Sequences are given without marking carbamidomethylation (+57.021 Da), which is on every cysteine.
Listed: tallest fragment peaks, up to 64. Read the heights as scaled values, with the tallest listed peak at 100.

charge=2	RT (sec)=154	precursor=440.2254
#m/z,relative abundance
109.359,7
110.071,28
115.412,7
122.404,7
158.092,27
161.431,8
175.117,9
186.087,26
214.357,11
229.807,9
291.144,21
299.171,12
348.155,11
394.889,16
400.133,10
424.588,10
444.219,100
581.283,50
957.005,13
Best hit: NAIHPGDR (95%)
Chemical formula: C36H58N14O12 | Error: +0.4 ppm | Cleavages seen: 4 of 7 | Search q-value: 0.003 | Observed mass: 878.436 Da
Fragment matches: imm H 110.071, a2 158.092, y1 175.117, b2 186.087, y5 2+ 291.144, b3 299.171, y4 444.219, y5 581.283

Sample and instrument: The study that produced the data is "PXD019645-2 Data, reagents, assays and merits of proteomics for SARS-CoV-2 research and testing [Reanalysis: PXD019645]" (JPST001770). The digesting enzyme was trypsin. Acquisition was done on Orbitrap Fusion Lumos.